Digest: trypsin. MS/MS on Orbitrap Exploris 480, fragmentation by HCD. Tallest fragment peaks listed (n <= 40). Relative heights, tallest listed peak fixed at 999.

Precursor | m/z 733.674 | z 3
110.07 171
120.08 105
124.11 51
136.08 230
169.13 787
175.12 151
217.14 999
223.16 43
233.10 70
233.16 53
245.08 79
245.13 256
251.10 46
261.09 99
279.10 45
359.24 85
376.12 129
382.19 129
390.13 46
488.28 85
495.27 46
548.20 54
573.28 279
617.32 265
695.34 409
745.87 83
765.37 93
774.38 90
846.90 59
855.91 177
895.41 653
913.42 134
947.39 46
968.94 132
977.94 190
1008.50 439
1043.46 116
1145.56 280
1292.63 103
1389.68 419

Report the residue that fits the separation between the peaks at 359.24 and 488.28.
Difference 129.04, in line with glutamate (E) (residue mass 129.04).

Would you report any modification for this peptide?
No, none to report.

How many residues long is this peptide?
The peptide has 18 residues.

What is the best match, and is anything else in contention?
IMEDYGTPFHIYDEEAIR [99%]

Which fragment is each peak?
217.14 is a2; 895.41 is y7; 1008.50 is y8; 1389.68 is y11; 695.34 is y11 2+; 1145.56 is y9; 573.28 is y9 2+; 617.32 is y5; 245.13 is b2; 136.08 is Y immonium; 977.94 is y16 2+; 855.91 is y14 2+; 110.07 is H immonium; 175.12 is y1; 913.42 is y15 2+; 968.94 is y16-H2O 2+; 376.12 is internal MED; 382.19 is internal PFH; 1043.46 is y17 2+; 120.08 is F immonium; 1292.63 is y10; 261.09 is internal ME; 765.37 is y13-H2O 2+; 774.38 is y13 2+; 488.28 is y4; 359.24 is y3; 745.87 is y12 2+; 245.08 is internal ED; 233.10 is internal ME-CO; 846.90 is y14-H2O 2+; 495.27 is internal PFHI; 251.10 is internal DY-CO; 279.10 is internal DY

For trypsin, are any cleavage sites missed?
There are none.

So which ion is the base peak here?
m/z: 217.14 | Ion: a2 | Description: the first 2 residues (IM), charge 1+, minus CO